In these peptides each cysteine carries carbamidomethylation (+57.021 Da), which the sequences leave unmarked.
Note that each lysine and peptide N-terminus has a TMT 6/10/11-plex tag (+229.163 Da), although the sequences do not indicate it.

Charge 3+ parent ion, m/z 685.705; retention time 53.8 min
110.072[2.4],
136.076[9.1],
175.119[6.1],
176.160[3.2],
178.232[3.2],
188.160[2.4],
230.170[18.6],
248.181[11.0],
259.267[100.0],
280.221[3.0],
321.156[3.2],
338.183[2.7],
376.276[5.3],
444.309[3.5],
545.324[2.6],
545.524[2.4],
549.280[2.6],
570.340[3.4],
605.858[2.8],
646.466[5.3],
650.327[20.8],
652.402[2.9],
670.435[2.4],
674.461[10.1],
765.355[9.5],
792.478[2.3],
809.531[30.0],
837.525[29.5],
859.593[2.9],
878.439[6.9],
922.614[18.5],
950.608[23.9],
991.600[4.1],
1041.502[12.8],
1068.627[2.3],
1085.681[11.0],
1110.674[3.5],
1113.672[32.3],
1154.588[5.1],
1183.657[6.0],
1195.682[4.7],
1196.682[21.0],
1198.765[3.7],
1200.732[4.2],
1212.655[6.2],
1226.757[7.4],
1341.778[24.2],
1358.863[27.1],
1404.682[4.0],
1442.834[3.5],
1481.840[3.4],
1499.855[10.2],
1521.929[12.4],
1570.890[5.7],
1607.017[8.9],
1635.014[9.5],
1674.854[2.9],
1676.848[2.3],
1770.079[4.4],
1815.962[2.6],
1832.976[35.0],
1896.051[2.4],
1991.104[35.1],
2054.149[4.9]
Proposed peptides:
1. KSYIYIDTGAM(ox)YR [0.99]
Intensity explained: 47%
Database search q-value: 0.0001
Source protein: Cytidylate kinase (cmk, P38493)
Location: 28-40
Stretches of unproven order: K1-S2
Interpreted peaks: Y immonium (136.076) | y(1)+ (175.119) | whole tag (230.170) | y(2)-NH3+ (321.156) | y(2)+ (338.183) | y(5)-CH4SO+ (549.280) | a(2)+ (646.466) | y(6)-CH4SO+ (650.327) | b(2)+ (674.461) | y(7)-CH4SO+ (765.355) | a(3)+ (809.531) | b(3)+ (837.525) | y(8)-CH4SO+ (878.439) | a(4)+ (922.614) | b(4)+ (950.608) | y(9)-CH4SO+ (1041.502) | a(5)+ (1085.681) | b(5)+ (1113.672) | y(10)-CH4SO+ (1154.588) | a(6)+ (1198.765) | b(6)+ (1226.757) | b(7)+ (1341.778) | y(12)-CH4SO+ (1404.682) | b(8)+ (1442.834) | b(9)-H2O+ (1481.840) | b(9)+ (1499.855) | b(10)+ (1570.890)

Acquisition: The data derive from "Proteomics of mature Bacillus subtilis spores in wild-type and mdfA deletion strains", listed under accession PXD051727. In terms of species, the sample is from Bacillus subtilis PY79. Experimental condition: strain: PY79; material: mature spores; extract: high pH reversed-phase peptide fraction; fraction: 6. Peptides were produced with trypsin as the protease. Measurements were performed with Orbitrap Fusion as the instrument.